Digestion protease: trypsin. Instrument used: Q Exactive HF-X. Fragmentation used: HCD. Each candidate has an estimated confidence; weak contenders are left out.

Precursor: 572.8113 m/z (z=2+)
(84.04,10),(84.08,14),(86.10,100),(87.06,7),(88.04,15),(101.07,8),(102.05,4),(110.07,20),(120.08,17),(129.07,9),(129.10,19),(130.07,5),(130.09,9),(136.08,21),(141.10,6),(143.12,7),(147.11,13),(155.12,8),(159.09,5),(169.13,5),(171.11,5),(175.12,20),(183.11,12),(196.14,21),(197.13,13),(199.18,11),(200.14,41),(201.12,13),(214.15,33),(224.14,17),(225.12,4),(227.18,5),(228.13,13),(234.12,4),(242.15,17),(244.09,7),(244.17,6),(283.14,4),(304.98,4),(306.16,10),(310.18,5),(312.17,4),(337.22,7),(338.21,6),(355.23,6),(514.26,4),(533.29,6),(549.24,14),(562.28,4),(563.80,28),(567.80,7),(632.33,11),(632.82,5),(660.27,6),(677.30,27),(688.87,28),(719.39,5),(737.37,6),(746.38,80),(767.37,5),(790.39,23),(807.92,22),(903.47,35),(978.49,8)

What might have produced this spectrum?
QILLQNEMR
Match confidence: 99%
Other contenders: n/a

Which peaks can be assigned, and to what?
175.12 y1 | 306.16 y2 | 549.24 y4 | 677.30 y5 | 790.39 y6 | 903.47 y7 | 242.15 b2 | 355.23 b3 | 660.27 y5-17 | 224.14 b2-18 | 225.12 b2-17 | 337.22 b3-18 | 338.21 b3-17 | 101.07 a1 | 214.15 a2 | 563.80 parent-18^2 | 84.04 imm(E-18) | 86.10 imm(L/I) | 87.06 imm(N) | 102.05 imm(E)

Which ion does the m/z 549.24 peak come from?
m/z 549.24, ion y4, the last 4 residues (NEMR), charge 1+.